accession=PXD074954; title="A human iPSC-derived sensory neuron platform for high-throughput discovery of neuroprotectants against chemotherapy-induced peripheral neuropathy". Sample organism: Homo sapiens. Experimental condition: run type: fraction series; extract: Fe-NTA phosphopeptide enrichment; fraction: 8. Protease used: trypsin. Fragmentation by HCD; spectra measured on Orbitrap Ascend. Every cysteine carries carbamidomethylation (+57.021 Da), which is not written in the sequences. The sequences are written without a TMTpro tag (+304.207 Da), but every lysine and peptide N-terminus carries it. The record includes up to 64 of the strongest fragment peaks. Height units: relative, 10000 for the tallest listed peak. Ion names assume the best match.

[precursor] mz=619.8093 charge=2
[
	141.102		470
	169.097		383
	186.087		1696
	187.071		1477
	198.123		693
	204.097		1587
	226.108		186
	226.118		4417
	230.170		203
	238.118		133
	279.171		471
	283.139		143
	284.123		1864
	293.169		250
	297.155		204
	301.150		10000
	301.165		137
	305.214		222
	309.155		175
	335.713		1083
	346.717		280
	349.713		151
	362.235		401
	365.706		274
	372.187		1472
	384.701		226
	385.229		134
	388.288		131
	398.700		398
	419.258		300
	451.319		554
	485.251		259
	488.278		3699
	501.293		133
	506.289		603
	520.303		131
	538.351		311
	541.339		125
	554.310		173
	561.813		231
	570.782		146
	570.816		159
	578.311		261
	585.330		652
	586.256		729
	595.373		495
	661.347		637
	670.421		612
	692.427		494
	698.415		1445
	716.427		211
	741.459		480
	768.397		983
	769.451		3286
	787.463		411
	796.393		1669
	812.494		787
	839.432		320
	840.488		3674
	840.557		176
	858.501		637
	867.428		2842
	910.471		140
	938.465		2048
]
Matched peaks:
y2	204.097
y3	301.150
y4	372.187
b1	362.235
b2	419.258
b3	586.256
b5	796.393
b6	867.428
b7	938.465
y2-H2O	186.087
y2-NH3	187.071
y3-H2O	283.139
y3-NH3	284.123
b3-H3PO4	488.278
b4-H3PO4	585.330
b5-H3PO4	698.415
b6-H3PO4	769.451
b7-H3PO4	840.488
a5	768.397
a6	839.432
a7	910.471
parent-H3PO4^2	570.816
internal AP-CO	141.102
internal AP	169.097
internal PQ-CO	198.123
internal PQ	226.118
internal APQ	297.155
tag ion	305.214
Best candidate: GGS[Phospho]PLAAPQG
Probability: 99%
Competing matches: nothing close
Modified residues: phosphorylation on S3
Elemental formula: C44[13C]7H85N12[15N]2O19P
Calculated monoisotopic mass: 1237.6029 Da
Explained intensity: 80%
Cleavages seen: 7 of 9
Species: Homo sapiens
Precursor neutral mass: 1237.604 Da
Stretches of unproven order: P4-L5, Q9-G10